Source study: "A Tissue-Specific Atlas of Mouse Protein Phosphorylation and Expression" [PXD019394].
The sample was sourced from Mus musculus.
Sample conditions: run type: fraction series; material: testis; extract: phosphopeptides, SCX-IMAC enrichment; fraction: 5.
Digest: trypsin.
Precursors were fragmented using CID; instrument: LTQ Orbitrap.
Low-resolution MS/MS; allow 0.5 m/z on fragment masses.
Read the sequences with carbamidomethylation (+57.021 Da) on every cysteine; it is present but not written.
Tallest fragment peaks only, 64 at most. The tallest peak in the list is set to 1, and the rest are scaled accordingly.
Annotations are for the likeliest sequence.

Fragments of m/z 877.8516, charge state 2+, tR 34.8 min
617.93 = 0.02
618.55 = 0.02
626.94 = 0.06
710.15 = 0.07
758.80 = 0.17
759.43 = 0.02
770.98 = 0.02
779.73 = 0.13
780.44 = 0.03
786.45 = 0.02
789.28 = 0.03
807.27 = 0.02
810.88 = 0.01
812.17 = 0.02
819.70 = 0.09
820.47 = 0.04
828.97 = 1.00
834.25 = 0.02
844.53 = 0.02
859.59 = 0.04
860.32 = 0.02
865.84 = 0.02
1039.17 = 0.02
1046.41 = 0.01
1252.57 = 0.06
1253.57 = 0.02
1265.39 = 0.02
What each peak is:
834.25 y8
1252.57 y12
626.94 y12 2+
758.80 y14 2+ +PS[Phospho]
1265.39 b12
617.93 y12-H2O 2+
828.97 p-H3PO4 2+
1253.57 y12 13C
Best match: AS[Phospho]PS[Phospho]PPSHTDGAMLAR
Estimated confidence: fairly confident, 85%
Modified residues: phosphorylation on S2 and phosphorylation on S4
Chemical formula: C66H109N21O29P2S
Monoisotopic mass: 1753.6896 Da
Explained intensity: 68%
Backbone bonds with an ion: 4 of 15
Protein match: Serine/threonine-protein kinase ULK1 (Ulk1, O70405)
Position in protein: 476-491
Organism: Mus musculus
Measured neutral mass: 1753.689 Da